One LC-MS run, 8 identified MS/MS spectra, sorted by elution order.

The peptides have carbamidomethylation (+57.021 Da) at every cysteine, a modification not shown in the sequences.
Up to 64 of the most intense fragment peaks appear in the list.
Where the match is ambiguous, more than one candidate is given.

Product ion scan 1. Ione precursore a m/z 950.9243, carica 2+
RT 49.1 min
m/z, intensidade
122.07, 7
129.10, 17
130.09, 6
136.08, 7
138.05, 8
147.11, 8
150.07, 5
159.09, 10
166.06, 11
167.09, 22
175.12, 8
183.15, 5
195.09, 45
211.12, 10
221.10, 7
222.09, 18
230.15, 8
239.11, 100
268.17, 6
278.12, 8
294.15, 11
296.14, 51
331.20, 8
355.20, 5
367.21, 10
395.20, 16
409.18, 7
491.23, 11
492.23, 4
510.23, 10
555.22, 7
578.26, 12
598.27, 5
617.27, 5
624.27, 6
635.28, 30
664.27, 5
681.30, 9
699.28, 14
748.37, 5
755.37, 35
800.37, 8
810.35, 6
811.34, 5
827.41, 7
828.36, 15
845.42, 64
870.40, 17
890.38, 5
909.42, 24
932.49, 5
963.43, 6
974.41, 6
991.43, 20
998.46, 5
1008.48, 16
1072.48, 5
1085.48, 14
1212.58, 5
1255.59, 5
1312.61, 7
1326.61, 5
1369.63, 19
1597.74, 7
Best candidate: THGVDNGFYPLGSCTM(+15.99)K with an M+1 precursor
Match confidence: firm
Peak annotations: y1 147.11 | y2 294.15 | y4 555.22 | y6 699.28 | y8 909.42 | y9 1072.48 | b2 239.11 | b3 296.14 | b4 395.20 | b5 510.23 | b6 624.27 | b7 681.30 | b8 828.36 | b9 991.43 | y1-H2O 129.10 | y1-NH3 130.09 | y2-CH4SO 230.15 | y3-CH4SO 331.20 | y4-CH4SO 491.23 | y5-CH4SO 578.26 | y6-CH4SO 635.28 | y7-CH4SO 748.37 | y8-CH4SO 845.42 | y9-CH4SO 1008.48 | y12-CH4SO 1326.61 | b2-H2O 221.10 | b3-H2O 278.12 | b7-NH3 664.27 | b8-H2O 810.35 | b8-NH3 811.34 | b9-NH3 974.41 | a2 211.12 | a4 367.21 | a8 800.37 | a9 963.43 | internal-HG-CO 167.09 | internal-HG 195.09 | internal-PLG 268.17 | internal-PLGS 355.20 | internal-HGVD 409.18 | imm Y 136.08

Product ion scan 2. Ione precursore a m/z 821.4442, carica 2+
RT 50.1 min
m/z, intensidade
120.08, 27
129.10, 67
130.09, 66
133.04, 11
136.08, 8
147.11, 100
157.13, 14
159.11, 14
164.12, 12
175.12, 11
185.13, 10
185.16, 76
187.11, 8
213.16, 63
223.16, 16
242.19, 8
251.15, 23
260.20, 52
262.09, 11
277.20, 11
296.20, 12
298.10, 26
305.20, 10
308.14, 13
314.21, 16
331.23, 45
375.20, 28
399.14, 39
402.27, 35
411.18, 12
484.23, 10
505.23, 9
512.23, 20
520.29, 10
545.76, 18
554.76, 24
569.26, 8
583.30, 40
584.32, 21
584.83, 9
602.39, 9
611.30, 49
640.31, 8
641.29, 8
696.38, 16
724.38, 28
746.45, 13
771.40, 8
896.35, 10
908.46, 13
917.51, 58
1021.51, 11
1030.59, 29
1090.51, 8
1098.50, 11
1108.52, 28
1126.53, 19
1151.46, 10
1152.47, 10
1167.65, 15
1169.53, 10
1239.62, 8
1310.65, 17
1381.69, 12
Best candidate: VITCHLGNGSSLAAIK with an M+1 precursor
Match confidence: firm
Peak annotations: y1 147.11 | y2 260.20 | y3 331.23 | y4 402.27 | y6 602.39 | y8 746.45 | y10 917.51 | y11 1030.59 | y12 1167.65 | b2 213.16 | b3 314.21 | b5 611.30 | b6 724.38 | b11 1126.53 | b12 1239.62 | b13 1310.65 | b14 1381.69 | y1-H2O 129.10 | y1-NH3 130.09 | y2-H2O 242.19 | b3-H2O 296.20 | b11-H2O 1108.52 | b11-H2O++ 554.76 | a2 185.16 | a5 583.30 | a6 696.38 | internal-LA-CO 157.13 | internal-LA 185.13 | internal-HL-CO 223.16 | internal-HL 251.15 | internal-TC 262.09 | internal-CH 298.10 | internal-TCH 399.14 | internal-CHL 411.18 | internal-ITCH 512.23 | imm C(cam) 133.04

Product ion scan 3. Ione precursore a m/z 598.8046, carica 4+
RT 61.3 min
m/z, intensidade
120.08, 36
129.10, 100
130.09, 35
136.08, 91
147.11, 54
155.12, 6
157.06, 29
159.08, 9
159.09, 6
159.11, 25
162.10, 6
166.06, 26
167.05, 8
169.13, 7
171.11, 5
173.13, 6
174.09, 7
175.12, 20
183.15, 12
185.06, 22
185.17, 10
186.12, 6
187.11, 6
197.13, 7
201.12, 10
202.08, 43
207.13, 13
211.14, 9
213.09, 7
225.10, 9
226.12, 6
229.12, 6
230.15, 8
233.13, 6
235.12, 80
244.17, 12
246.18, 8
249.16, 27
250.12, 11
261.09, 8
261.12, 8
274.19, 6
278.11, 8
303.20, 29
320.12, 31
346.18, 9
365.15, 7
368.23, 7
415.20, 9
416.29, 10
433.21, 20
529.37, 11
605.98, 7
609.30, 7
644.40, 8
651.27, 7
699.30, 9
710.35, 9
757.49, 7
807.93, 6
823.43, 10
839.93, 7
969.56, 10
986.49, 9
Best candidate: SNYIPHSAEETKEM(+15.99)LDLIGVK with an M+2 precursor
Match confidence: firm
Peak annotations: y1 147.11 | y2 246.18 | y3 303.20 | y4 416.29 | y5 529.37 | y6 644.40 | y7 757.49 | y15++ 839.93 | y16+++ 605.98 | b2 202.08 | b3 365.15 | y1-H2O 129.10 | y1-NH3 130.09 | y9-CH4SO 969.56 | y15-CH4SO++ 807.93 | b2-NH3 185.06 | a2 174.09 | internal-PHSAEE 651.27 | imm Y 136.08

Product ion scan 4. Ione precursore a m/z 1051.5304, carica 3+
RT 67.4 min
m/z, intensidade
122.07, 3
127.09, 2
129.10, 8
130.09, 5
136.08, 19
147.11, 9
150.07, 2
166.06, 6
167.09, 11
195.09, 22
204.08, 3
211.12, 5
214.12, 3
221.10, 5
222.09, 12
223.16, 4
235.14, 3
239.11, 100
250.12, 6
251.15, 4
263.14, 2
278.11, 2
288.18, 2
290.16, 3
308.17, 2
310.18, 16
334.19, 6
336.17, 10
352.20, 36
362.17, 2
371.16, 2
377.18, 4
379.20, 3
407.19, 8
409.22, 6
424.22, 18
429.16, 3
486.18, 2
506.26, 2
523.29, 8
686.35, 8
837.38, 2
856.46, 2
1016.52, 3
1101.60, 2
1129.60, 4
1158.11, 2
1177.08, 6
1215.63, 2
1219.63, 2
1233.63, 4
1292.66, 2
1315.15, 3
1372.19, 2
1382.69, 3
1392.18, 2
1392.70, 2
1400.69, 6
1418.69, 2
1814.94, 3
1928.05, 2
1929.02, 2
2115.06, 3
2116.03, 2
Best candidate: THIGPTDDNSSVIYLRPETAQGIYVNYK with an M+1 precursor
Match confidence: firm
Peak annotations: y1 147.11 | y2 310.18 | y3 424.22 | y4 523.29 | y5 686.35 | y7 856.46 | y12 1382.69 | y15 1814.94 | y16 1928.05 | y20++ 1158.11 | y21++ 1215.63 | y24++ 1372.19 | y25++ 1400.69 | b2 239.11 | b3 352.20 | b4 409.22 | b8 837.38 | b22++ 1177.08 | b23++ 1233.63 | b24++ 1315.15 | y1-H2O 129.10 | y1-NH3 130.09 | y3-NH3 407.19 | y4-NH3 506.26 | y25-NH3++ 1392.18 | b2-H2O 221.10 | b3-H2O 334.19 | a2 211.12 | internal-VN 214.12 | internal-HI-CO 223.16 | internal-YV-CO 235.14 | internal-NY-CO 250.12 | internal-HI 251.15 | internal-YV 263.14 | internal-NY 278.11 | internal-HIG 308.17 | internal-GPTD 371.16 | internal-YVN 377.18 | internal-PTDD 429.16 | imm Y 136.08

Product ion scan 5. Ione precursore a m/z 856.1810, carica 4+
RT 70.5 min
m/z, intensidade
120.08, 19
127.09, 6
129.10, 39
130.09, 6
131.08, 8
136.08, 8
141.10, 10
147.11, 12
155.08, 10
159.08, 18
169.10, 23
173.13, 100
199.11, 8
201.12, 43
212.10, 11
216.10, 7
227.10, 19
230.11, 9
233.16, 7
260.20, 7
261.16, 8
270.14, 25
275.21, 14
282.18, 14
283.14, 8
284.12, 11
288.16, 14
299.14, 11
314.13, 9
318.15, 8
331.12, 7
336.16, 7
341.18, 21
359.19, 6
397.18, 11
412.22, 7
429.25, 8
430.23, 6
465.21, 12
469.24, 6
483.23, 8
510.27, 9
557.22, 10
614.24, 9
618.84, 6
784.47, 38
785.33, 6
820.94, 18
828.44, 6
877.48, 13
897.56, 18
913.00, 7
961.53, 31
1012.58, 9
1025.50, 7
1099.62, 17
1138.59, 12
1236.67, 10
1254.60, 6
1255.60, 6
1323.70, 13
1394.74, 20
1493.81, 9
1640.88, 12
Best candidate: SISAAGPESQDLDNNPAIFVASHSDLPNANLKK with an M+1 precursor
Match confidence: good
Peak annotations: y1 147.11 | y2 275.21 | y7 784.47 | y8 897.56 | y9 1012.58 | y10 1099.62 | y11 1236.67 | y11++ 618.84 | y12 1323.70 | y13 1394.74 | y14 1493.81 | y15 1640.88 | y15++ 820.94 | y16++ 877.48 | y17++ 913.00 | y18++ 961.53 | b2 201.12 | b3 288.16 | b4 359.19 | b5 430.23 | y1-H2O 129.10 | y1-NH3 130.09 | b3-H2O 270.14 | b4-H2O 341.18 | b5-H2O 412.22 | b6-H2O 469.24 | a2 173.13 | internal-GP-CO 127.09 | internal-SA-CO 131.08 | internal-PA-CO 141.10 | internal-GP 155.08 | internal-SA 159.08 | internal-PA 169.10 | internal-PE-CO 199.11 | internal-NP 212.10 | internal-SQ 216.10 | internal-PE 227.10 | internal-SAA 230.11 | internal-IF-CO 233.16 | internal-IF 261.16 | internal-PAI 282.18 | internal-NPA 283.14 | internal-GPE 284.12 | internal-PES 314.13 | internal-SQD 331.12 | internal-NNPA 397.18 | internal-PAIF 429.25 | internal-PNANL 510.27 | internal-PESQD 557.22 | imm F 120.08

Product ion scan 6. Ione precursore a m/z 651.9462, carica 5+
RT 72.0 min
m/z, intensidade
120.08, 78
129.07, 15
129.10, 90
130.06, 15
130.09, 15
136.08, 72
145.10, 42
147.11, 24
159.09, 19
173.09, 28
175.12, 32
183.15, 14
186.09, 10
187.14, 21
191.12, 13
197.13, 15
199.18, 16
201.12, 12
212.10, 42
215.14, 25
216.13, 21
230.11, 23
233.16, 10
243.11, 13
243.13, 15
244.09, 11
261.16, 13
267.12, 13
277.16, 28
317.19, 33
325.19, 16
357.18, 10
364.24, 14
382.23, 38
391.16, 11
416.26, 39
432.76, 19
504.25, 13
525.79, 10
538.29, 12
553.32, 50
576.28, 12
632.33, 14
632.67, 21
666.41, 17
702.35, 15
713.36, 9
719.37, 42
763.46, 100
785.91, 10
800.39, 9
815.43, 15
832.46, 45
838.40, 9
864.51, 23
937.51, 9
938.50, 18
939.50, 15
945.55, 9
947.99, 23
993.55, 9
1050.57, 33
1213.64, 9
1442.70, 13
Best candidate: SKLFNELITAGANPNLKDNYGETPLHVAAR with an M+2 precursor
Match confidence: good
Peak annotations: y1 175.12 | y3 317.19 | y4 416.26 | y5 553.32 | y5++ 277.16 | y6 666.41 | y7 763.46 | y7++ 382.23 | y8 864.51 | y8++ 432.76 | y9 993.55 | y10 1050.57 | y10++ 525.79 | y11 1213.64 | y13 1442.70 | y17++ 947.99 | y17+++ 632.33 | b2 216.13 | b6 719.37 | b7 832.46 | b8 945.55 | b15++ 785.91 | b6-NH3 702.35 | b7-NH3 815.43 | internal-AG 129.07 | internal-TA-CO 145.10 | internal-TA 173.09 | internal-AN 186.09 | internal-IT-CO 187.14 | internal-IT-H2O 197.13 | internal-NP 212.10 | internal-IT 215.14 | internal-TAG 230.11 | internal-LF-CO 233.16 | internal-GAN 243.11 | internal-EL 243.13 | internal-LF 261.16 | internal-PNL 325.19 | internal-NEL 357.18 | internal-FNE 391.16 | internal-LFNE 504.25 | imm F 120.08 | imm Y 136.08 | y17+++ iso1 632.67

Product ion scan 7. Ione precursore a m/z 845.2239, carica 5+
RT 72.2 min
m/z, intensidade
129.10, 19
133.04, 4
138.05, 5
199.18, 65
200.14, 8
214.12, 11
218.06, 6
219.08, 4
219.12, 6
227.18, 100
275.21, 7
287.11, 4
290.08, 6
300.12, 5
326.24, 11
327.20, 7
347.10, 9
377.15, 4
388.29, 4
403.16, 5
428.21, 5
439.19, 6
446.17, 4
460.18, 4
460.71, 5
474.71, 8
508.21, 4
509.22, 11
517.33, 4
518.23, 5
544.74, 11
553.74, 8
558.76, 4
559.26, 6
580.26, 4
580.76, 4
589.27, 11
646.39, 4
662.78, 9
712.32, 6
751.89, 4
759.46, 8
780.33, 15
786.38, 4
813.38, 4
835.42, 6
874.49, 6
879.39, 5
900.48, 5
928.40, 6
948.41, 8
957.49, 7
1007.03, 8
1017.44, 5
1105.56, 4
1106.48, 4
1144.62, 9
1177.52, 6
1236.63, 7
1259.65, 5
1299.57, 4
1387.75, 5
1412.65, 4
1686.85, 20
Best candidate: ILVPDSAHGTNPASAAM(+15.99)VGCEIVNIPSDKDGNVDIEELKK with an M+2 precursor
Match confidence: good
Peak annotations: y2 275.21 | y3 388.29 | y4 517.33 | y6 759.46 | y7 874.49 | y10 1144.62 | y11 1259.65 | y12 1387.75 | y15 1686.85 | y16++ 900.48 | y17++ 957.49 | y18++ 1007.03 | y22++ 1236.63 | b2 227.18 | b3 326.24 | b11 1105.56 | b16++ 751.89 | y1-H2O 129.10 | y15-NH3++ 835.42 | a2 199.18 | internal-VN 214.12 | internal-GC 218.06 | internal-AM(+15.99) 219.08 | internal-CE 290.08 | internal-PDS 300.12 | internal-IVN 327.20 | internal-GCE 347.10 | internal-SAAM(+15.99) 377.15 | internal-CEI 403.16 | internal-PSDK 428.21 | internal-VGCE 446.17 | internal-GCEI 460.18 | internal-PDSAH 508.21 | imm C(cam) 133.04

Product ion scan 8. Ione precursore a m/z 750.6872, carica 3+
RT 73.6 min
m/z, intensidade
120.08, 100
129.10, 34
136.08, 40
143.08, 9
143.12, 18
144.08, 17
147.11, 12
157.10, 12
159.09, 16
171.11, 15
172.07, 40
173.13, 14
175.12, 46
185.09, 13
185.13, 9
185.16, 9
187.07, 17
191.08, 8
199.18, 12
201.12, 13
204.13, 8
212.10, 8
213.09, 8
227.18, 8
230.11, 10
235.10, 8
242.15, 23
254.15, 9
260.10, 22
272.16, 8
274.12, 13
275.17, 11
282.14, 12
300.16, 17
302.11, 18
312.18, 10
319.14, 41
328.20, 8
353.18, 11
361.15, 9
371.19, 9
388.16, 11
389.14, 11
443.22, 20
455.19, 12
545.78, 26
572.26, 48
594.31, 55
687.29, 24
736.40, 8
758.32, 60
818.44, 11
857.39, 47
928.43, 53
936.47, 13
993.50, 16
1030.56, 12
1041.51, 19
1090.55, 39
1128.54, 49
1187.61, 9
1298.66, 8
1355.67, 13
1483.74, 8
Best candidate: NGFSMQTGAGGISLAVADEMHR with an M+1 precursor
Match confidence: firm
Peak annotations: y1 175.12 | y2 312.18 | y3 443.22 | y4 572.26 | y5 687.29 | y6 758.32 | y7 857.39 | y8 928.43 | y9 1041.51 | y10 1128.54 | y12 1298.66 | y13 1355.67 | y15 1483.74 | b2 172.07 | b3 319.14 | b3-NH3 302.11 | b4-H2O 388.16 | b4-NH3 389.14 | a2 144.08 | internal-GI-CO 143.12 | internal-GI 171.11 | internal-IS-CO 173.13 | internal-LA 185.13 | internal-AD 187.07 | internal-IS 201.12 | internal-QT-H2O 212.10 | internal-QT 230.11 | internal-AVA 242.15 | internal-SLA-H2O 254.15 | internal-MQ 260.10 | internal-SLA 272.16 | internal-MQT 361.15 | imm F 120.08

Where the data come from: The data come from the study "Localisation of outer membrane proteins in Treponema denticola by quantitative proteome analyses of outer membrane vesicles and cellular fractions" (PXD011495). Material from Treponema denticola ATCC 35405 was analysed. The sample: strain: ATCC 35405. Protease for the digest: trypsin. These spectra were measured on Q Exactive.